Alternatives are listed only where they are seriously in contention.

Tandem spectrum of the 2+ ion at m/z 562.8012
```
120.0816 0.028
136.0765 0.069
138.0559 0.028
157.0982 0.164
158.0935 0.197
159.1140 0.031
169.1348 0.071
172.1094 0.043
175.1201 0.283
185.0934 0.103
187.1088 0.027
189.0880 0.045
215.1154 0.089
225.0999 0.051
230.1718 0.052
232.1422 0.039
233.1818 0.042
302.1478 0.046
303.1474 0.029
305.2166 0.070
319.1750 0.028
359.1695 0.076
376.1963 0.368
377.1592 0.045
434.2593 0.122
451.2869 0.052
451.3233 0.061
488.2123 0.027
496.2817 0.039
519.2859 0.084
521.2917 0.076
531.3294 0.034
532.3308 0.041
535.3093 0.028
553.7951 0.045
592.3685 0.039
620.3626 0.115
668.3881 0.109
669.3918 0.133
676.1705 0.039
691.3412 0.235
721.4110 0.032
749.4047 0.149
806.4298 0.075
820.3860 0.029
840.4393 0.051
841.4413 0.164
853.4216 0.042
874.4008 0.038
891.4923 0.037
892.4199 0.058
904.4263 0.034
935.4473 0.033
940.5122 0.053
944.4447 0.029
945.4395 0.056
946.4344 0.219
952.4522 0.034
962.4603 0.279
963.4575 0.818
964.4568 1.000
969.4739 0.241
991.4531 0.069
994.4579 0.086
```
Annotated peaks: 376.1963 = y4, 175.1201 = y1, 691.3412 = y7, 158.0935 = y1-NH3, 749.4047 = b4, 434.2593 = b1, 620.3626 = b3, 215.1154 = y2-NH3, 359.1695 = y4-NH3, 521.2917 = b2, 806.4298 = b5, 305.2166 = intact tag, 302.1478 = y3-NH3, 553.7951 = prec-H2O++, 592.3685 = a3, 232.1422 = y2, 721.4110 = a4, 319.1750 = y3, 488.2123 = y5-NH3
Top hit: [TMTpro]-ESVEGSGR
Probability correct: 99%
Alternatives: none
Chemical formula: C39[13C]7H78N12[15N]2O18
Share of listed intensity explained: 30%
Bond coverage: 7 of 7
Protein match: Sterile alpha motif domain-containing protein 14 (Samd14, Q8K070)
Protein's organism: Mus musculus
Observed mass: 1123.588 Da
Order not fixed by the main ion series: none

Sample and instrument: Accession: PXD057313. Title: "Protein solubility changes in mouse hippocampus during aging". The sample originates from Mus musculus. Experimental condition: run type: fraction series; material: hippocampus; fraction: 12. Proteolytic enzyme: trypsin. Mass spectrometer Orbitrap Exploris 480, fragmentation HCD.